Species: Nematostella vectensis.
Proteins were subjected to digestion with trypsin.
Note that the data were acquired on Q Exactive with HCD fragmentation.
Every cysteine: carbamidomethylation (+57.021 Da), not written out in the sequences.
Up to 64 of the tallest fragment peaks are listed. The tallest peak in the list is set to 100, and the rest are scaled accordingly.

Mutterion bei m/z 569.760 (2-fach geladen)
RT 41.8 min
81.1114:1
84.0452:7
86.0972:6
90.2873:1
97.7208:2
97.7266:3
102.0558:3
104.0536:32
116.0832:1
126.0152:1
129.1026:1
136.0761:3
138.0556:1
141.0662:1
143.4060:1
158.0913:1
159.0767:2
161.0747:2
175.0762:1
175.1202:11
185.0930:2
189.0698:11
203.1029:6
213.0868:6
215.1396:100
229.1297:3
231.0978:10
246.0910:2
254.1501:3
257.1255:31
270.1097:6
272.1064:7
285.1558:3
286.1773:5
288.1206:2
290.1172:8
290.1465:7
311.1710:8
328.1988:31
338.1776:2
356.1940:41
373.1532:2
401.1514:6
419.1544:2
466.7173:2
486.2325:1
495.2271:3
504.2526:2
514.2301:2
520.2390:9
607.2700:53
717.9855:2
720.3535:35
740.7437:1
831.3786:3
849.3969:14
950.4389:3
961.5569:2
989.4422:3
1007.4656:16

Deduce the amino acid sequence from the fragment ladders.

Precursor at m/z 569.760 and 2+, hence neutral mass 1137.505 Da.

The y ions, taken from the C-terminus, build up from water plus a proton (19.018):
y1 175.1202: +156.1024 = R
y2 290.1465: +115.0263 = D
y4 520.2390: +230.0925 = a gap, perhaps E + T, or M + V
y5 607.2700: +87.0310 = S
y6 720.3535: +113.0835 = L/I
y7 849.3969: +129.0434 = E
y8 950.4389: +101.0420 = T
y9 1007.4656: +57.0267 = G
Beyond the last y ion, up to the whole peptide (MH+): 131.05 = M

Reading from the N-terminal end, the b series starts at a proton (1.007):
b2 189.0698: +188.0625 = a gap, perhaps G + M, or S + T
b3 290.1172: +101.0474 = T

Putting the steps together: MGTELS<230.0925>DR. This is not a full sequence. I and L are not distinguished.

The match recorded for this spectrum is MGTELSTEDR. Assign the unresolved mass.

TE accounts for the 230.0925 gap (calc. 230.090).
Total: 1137.497 Da calculated, 1137.505 Da from the precursor.

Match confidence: firm
Explained peaks: 175.12 -> y1 | 290.15 -> y2 | 520.24 -> y4 | 607.27 -> y5 | 720.35 -> y6 | 849.40 -> y7 | 950.44 -> y8 | 1007.47 -> y9 | 189.07 -> b2 | 290.12 -> b3 | 158.09 -> y1-NH3 | 831.38 -> y7-H2O | 466.72 -> y8-H2O^2 | 495.23 -> y9-H2O^2 | 272.11 -> b3-H2O | 401.15 -> b4-H2O | 514.23 -> b5-H2O | 161.07 -> a2 | 141.07 -> int(GT-H2O) | 159.08 -> int(GT) | 203.10 -> int(TE-CO) | 213.09 -> int(TE-H2O) | 231.10 -> int(TE) | 270.11 -> int(GTE-H2O) | 288.12 -> int(GTE) | 84.05 -> E-H2O immonium | 86.10 -> L/I immonium | 102.06 -> E immonium | 104.05 -> M immonium